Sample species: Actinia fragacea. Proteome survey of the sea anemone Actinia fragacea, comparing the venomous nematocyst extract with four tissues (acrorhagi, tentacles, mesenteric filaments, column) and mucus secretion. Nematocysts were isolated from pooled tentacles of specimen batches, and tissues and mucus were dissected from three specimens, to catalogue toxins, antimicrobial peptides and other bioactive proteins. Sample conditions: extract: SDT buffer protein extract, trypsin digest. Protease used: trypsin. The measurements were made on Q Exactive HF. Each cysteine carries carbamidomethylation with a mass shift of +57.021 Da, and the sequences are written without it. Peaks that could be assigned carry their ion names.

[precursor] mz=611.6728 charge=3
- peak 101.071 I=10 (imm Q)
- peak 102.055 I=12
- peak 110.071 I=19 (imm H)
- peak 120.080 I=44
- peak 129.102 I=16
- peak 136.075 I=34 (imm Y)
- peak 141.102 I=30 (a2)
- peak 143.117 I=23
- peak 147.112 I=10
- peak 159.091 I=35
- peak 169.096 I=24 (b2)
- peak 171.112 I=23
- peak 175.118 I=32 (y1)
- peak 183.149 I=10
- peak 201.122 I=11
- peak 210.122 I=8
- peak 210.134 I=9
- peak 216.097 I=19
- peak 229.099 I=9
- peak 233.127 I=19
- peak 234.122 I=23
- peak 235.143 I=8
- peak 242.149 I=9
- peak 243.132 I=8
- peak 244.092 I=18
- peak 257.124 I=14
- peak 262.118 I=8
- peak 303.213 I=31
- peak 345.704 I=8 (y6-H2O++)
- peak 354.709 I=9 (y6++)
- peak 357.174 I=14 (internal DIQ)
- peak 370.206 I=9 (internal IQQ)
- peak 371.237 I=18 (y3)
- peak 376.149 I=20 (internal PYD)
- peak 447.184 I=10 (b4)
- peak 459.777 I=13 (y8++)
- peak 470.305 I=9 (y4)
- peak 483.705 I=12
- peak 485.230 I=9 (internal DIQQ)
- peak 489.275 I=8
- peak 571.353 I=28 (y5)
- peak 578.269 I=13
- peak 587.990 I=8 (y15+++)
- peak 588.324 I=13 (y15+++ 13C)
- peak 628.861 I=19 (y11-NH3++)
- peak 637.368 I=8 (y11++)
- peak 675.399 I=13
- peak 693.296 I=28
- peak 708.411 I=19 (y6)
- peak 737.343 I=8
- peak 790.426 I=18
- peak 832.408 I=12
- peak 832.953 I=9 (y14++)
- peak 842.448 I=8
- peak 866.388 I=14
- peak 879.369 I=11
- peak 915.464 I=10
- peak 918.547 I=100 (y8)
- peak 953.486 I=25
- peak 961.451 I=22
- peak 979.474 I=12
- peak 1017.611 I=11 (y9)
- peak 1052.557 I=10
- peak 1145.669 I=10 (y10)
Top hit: APYDIQQVPIHTVPVR
Probability correct: 0.99
Mods: none | Chemical formula: C84H133N23O23 | Monoisotopic mass: 1831.9945 Da | Error: +1.1 ppm | Source protein: acid phosphatase (LOC116300162, A0A6P8I9V8) | Neutral mass: 1831.997 Da | Stretches of unproven order: Y3-D4, P9-I10, P14-V15
Looks chimeric with: GIVYDTGGLSIK, 2+, precursor 611.84. Ions: y1 147.112, b2 171.112, y7 675.399, y8 790.426, y9 953.486, y10 1052.557